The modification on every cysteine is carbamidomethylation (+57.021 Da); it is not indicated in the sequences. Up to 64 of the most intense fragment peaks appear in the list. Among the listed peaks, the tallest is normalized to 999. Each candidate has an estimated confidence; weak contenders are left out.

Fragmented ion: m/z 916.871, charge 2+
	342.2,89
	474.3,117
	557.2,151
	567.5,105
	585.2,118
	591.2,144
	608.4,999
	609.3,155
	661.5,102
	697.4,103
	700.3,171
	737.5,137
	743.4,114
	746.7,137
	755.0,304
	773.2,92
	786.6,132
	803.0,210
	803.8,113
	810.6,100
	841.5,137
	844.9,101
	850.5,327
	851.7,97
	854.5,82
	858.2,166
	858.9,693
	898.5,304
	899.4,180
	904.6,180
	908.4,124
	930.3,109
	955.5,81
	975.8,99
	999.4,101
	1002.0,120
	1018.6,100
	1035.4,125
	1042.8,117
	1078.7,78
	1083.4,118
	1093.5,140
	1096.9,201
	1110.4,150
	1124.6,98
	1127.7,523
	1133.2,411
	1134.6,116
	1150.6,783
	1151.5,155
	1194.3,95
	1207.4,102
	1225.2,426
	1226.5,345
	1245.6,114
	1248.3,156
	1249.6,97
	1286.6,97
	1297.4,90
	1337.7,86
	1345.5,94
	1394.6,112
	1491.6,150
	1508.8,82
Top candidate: LLDGWDS[+79.9663]DNEPNSYK, confident, 99%
Theoretical neutral mass: 1831.7302 Da | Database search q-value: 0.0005 | Observed mass: 1831.727 Da | Stretches of unproven order: L1-D3, G4-W5, S7-E10, P11-K15
Labelled peaks:
608.4: y5
1133.2: y9
1248.3: y10
1491.6: y12
342.2: b3
585.2: b5
700.3: b6
1225.2: b10
591.2: y5-NH3
1035.4: y9-H3PO4
1150.6: y10-H3PO4
697.4: y12-H3PO4^2
755.0: y13-H3PO4^2
1207.4: b10-H2O
557.2: a5
567.5: y9^2 or b5-H2O
737.5: y6 or y12-H2O^2
609.3: y5 isotope
1151.5: y10-H3PO4 isotope

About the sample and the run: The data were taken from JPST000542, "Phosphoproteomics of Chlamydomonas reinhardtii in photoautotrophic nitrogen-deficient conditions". Phosphopeptide-enriched digests of Chlamydomonas cells analysed by LC-MS/MS on an LTQ Orbitrap. Sample details: organism: Chlamydomonas reinhardtii; material: cells; genotype: tar1-1 mutant; medium: photoautotrophic, nitrogen-deficient, air with 5% CO2. The digesting enzyme was trypsin. Spectra were acquired on LTQ Orbitrap. MS2 resolution: low (0.5 m/z tolerance).